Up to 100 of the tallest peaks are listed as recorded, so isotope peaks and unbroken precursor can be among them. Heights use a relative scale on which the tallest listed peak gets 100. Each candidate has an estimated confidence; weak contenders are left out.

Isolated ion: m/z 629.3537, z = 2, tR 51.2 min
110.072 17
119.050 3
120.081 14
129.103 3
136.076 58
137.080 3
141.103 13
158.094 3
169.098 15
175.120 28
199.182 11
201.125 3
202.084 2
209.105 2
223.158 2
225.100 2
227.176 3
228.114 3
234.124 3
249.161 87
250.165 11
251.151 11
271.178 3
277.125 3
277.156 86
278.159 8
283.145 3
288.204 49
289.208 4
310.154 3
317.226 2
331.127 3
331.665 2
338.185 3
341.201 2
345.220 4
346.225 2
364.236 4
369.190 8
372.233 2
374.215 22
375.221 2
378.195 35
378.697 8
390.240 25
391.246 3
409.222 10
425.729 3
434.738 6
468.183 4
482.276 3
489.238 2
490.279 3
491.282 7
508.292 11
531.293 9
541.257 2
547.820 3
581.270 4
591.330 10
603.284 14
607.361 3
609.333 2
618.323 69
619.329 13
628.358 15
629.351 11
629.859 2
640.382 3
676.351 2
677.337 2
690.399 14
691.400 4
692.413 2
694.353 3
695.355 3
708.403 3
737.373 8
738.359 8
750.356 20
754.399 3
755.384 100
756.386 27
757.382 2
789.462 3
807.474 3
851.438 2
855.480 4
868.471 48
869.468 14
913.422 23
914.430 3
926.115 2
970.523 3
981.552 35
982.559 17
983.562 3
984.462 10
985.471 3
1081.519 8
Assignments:
- y1 +R, 175.12
- y2 +L, 288.20
- y4 +NQ[Deamidated], 531.29
- y5 +S, 618.32
- y6 +H, 755.38
- y6^2+, 378.20
- y7 +L, 868.47
- y7^2+, 434.74
- y8 +L, 981.55
- y8^2+, 491.28
- y9^2+ +L, 547.82
- b2 +YL, 277.16
- b3 +L, 390.24
- b5 +LH, 640.38
- y1-NH3, 158.09
- y2-NH3, 271.18
- y6-H2O, 737.37
- y6-NH3, 738.36
- y6-H2O^2+, 369.19
- y7-NH3, 851.44
- y7-H2O^2+, 425.73
- y8-H2O^2+, 482.28
- b3-H2O, 372.23
- a2, 249.16
- precursor^2+, 629.35
- LL-CO internal, 199.18
- SN internal, 202.08
- LH-CO internal, 223.16
- HS internal, 225.10
- LL internal, 227.18
- LH internal, 251.15
- SNQ[Deamidated] internal, 331.13
- LHS internal, 338.19
- LLH internal, 364.24
- HSNQ[Deamidated] internal, 468.18
- imm. H, 110.07
- imm. Y, 136.08
- imm. Y isotope, 137.08
- a2 isotope, 250.17
- b2 isotope, 278.16
- y2 isotope, 289.21
- y6^2+ isotope, 378.70
- b3 isotope, 391.25
- y5 isotope, 619.33
- precursor^2+ isotope, 629.86
- y6 isotope, 756.39
- y7 isotope, 869.47
- y8 isotope, 982.56
- y8 2nd isotope, 983.56
Leading candidate: YLLLHSNQ[Deamidated]LR, 90%; YLLLHSN[Deamidated]QLR, 10%
Modified residues: deamidation on Q8
Mass error: +4.1 ppm
Measured neutral mass: 1256.693 Da

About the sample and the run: The sample under study is from Homo sapiens. The spectra were recorded with HCD fragmentation.